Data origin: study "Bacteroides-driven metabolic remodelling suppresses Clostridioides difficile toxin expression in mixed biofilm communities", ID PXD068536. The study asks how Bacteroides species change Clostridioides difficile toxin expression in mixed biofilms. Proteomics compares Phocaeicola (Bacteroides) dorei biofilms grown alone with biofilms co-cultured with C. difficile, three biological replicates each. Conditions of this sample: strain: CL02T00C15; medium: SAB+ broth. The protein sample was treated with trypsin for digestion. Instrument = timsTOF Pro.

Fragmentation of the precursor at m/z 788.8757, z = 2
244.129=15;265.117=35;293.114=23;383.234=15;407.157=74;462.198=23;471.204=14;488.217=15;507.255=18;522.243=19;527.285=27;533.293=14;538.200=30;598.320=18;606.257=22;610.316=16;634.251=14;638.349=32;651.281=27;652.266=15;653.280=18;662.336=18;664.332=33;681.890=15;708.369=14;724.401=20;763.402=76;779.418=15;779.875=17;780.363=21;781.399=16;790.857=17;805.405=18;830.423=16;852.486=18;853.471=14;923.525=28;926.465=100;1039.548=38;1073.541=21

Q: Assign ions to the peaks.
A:
* 533.293 = y5
* 664.332 = y6
* 763.402 = y7
* 926.465 = y8
* 1039.548 = y9
* 293.114 = b2
* 407.157 = b3
* 538.200 = b4
* 651.281 = b5
* 634.251 = b5-NH3
* 265.117 = a2
* 779.875 = precursor-H2O++
* 780.363 = precursor-NH3++
* 488.217 = internal-ENML

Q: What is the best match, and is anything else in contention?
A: YENMLYVMELSGK
Confidence: 99%

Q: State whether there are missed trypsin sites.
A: No site was missed.

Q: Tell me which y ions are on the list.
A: y5, y6, y7, y8 and y9.

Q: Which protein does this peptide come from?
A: Bifunctional metallophosphatase/5'-nucleotidase (FSA04_01225, A0A5C6LLP8), residues 399 to 411; the same sequence is also encoded elsewhere (other genes: 4).

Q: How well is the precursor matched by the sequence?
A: Referenced to the computed m/z of 788.8729, the error is +3.5 ppm.